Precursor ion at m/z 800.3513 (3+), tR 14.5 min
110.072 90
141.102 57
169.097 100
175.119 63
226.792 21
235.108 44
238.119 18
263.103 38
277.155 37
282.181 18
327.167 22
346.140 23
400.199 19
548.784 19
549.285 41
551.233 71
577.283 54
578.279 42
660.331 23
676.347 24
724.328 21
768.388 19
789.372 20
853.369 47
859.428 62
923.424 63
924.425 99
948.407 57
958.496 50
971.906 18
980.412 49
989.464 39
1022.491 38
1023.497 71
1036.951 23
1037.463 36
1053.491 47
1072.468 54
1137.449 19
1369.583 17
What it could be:
#1 ASPALGSGHHDGSGDSLEM(ox)SSLDR - 90%
PTMs: oxidation on M19; Elemental formula: C95H151N31O40S; Calculated mass: 2398.0455 Da; Precursor mass error: -5.6 ppm; Intensity explained: 35%; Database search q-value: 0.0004; Neutral mass: 2398.032 Da
Fragment assignments: 110.07 is imm(H), 175.12 is y1+, 238.12 is b3-H2O+, 282.18 is internal-PAL, 327.17 is b4+, 660.33 is y6-CH4SO+, 724.33 is y6+, 789.37 is y7-CH4SO+, 853.37 is y7+, 948.41 is y19-CH4SO++, 971.91 is y19-NH3++, 980.41 is y19++, 1036.95 is y20++, 1053.49 is y9+, 1072.47 is y21++, 1369.58 is y13+

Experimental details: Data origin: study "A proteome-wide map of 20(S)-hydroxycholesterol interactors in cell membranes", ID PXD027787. Sample origin: Mus musculus. Conditions of this sample: strain: NIH3T3; material: cell lysate; extract: biotinylated 20(S)-hydroxycholesterol probe pulldown. Digest: trypsin. Dissociation method: HCD.